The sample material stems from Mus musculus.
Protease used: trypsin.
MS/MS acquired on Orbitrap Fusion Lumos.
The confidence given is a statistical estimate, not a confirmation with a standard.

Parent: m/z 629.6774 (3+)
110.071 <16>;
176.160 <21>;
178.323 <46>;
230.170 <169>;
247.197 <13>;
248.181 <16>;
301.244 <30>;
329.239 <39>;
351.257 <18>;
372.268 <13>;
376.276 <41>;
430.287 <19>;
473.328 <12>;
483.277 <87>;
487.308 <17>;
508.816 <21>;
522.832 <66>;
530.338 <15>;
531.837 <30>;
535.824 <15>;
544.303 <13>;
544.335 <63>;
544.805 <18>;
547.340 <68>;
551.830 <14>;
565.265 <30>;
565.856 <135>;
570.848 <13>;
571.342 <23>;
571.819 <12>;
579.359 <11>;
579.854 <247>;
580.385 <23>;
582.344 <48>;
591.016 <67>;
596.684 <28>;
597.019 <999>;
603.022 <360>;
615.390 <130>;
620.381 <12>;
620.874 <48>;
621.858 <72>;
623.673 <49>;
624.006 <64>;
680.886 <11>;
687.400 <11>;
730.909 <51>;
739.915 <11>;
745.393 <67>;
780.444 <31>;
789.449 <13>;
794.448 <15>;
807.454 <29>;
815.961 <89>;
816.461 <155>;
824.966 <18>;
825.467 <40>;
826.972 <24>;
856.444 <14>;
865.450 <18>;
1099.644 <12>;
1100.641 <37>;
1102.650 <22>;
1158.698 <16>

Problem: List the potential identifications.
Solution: [+229.1629]-VTAEDK[+229.1629]GT[+79.9663]GNK[+229.1629] 99%

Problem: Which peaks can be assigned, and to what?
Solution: y1 (376.276), y3 (547.340), y6++ (571.819), b1 (329.239), b2 (430.287), b5 (745.393), b6 (1102.650), b6++ (551.830), y5-H3PO4 (687.400), y6-H3PO4++ (522.832), y10-H3PO4++ (730.909), b8-H3PO4++ (621.858), a1 (301.244), a3 (473.328), p-H3PO4+++ (597.019), p-H2O+++ (623.673), p-NH3+++ (624.006), cleaved tag (230.170)

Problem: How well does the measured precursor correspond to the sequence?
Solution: By calculation the m/z is 629.6779, which means an error of -0.8 ppm.

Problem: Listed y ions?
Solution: y1, y3 and y6.